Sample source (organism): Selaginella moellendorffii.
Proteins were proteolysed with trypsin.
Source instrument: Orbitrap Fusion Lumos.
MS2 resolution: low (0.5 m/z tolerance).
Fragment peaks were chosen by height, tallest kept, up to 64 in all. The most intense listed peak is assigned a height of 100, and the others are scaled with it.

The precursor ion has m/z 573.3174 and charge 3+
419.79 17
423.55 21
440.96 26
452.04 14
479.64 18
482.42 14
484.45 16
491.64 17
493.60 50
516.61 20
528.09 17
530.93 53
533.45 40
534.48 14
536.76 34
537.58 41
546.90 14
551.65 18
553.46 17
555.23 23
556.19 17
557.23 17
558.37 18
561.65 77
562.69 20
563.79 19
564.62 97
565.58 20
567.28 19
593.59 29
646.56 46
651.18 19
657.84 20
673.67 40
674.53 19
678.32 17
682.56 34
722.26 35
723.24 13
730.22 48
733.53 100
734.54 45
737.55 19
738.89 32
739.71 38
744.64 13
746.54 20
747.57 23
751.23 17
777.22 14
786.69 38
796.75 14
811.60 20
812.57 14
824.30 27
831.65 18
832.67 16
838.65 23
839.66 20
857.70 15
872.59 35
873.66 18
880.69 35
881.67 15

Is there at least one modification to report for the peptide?
No reportable modification.

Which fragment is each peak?
533.45 = y5 | 646.56 = y6 | 733.53 = y7 | 880.69 = y8 | 440.96 = y8²⁺ | 491.64 = y9²⁺ | 682.56 = y13²⁺ | 738.89 = y14²⁺ | 737.55 = b7 | 838.65 = b8 | 493.60 = b9²⁺ | 593.59 = b11²⁺ | 651.18 = b12²⁺ | 751.23 = b14²⁺ | 786.69 = b15²⁺ | 734.54 = y7+i | 881.67 = y8+i

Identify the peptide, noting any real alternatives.
* LKIPVGETFSLDEAAK (0.99)

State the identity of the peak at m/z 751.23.
For m/z 751.23, the assignment is b14²⁺: the first 14 residues (LKIPVGETFSLDEA), charge 2+.